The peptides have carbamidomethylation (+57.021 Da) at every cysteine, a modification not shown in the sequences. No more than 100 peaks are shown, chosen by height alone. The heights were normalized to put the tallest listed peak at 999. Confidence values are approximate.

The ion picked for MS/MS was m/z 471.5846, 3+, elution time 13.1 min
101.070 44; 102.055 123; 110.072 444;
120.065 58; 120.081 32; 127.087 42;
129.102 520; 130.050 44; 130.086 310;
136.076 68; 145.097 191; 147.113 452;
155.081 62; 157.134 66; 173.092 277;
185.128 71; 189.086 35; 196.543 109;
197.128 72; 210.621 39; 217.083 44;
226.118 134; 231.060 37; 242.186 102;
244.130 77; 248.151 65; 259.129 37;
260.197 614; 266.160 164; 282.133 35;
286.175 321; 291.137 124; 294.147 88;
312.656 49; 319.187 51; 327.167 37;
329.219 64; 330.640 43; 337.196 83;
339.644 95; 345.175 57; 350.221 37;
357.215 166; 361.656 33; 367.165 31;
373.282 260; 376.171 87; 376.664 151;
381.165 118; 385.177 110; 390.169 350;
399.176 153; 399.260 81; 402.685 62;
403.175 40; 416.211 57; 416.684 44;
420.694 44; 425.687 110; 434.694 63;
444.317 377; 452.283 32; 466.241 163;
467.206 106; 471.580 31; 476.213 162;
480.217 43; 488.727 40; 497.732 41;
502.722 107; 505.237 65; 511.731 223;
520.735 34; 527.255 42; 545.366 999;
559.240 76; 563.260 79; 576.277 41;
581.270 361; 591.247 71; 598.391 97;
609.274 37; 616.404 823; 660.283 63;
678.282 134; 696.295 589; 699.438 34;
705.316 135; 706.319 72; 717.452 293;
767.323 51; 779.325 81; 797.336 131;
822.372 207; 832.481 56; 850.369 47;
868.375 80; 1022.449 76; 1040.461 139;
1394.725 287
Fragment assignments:
immonium E	102.055
immonium H	110.072
y1-H2O	129.102
y1-NH3	130.086
int TA-CO	145.097
y1	147.113
int TA-H2O	155.081
int AI-CO	157.134
int TA	173.092
int AI	185.128
int DT-CO	189.086
int DT	217.083
int ATA-H2O	226.118
int DD	231.060
y2-H2O	242.186
int ATA	244.130
b2-H2O	248.151
y2	260.197
b2	266.160
b5-H2O^2+	282.133
int TAI	286.175
b5^2+	291.137
b3-H2O	319.187
b3	337.196
b6-H2O^2+	339.644
int TATA	345.175
y7-H2O^2+	350.221
int ATAI	357.215
y3	373.282
b7-H2O^2+	390.169
b7^2+	399.176
int TAIL	399.260
b8-H2O^2+	425.687
b8^2+	434.694
y4	444.317
b4	466.241
prec^3+	471.580
b9-H2O^2+	476.213
b10-H2O^2+	511.731
b10^2+	520.735
y5	545.366
b5-H2O	563.260
b5	581.270
y6-H2O	598.391
y6	616.404
b6-H2O	678.282
b6	696.295
y7-H2O	699.438
y7	717.452
b7-H2O	779.325
b7	797.336
y8	832.481
b8-H2O	850.369
b8	868.375
b10-H2O	1022.449
b10	1040.461
Sequences that fit:
#1 HKAEDDTATAILK (99%)
Modifications: none; Error: +0.9 ppm; Explained intensity: 78%; Cleavages seen: 11 of 12; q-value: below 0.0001; Protein match: CDC48 protein (SMACR_00109, A0A8S8ZNS3); Taxon: Sordaria macrospora; Measured neutral mass: 1411.732 Da; Cleavage: one end was not made by the enzyme; Order not shown by the fragments: H1-K2

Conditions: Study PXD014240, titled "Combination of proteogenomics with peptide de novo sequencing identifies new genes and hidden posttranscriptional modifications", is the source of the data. Species: Sordaria macrospora. The peptides result from digestion with trypsin.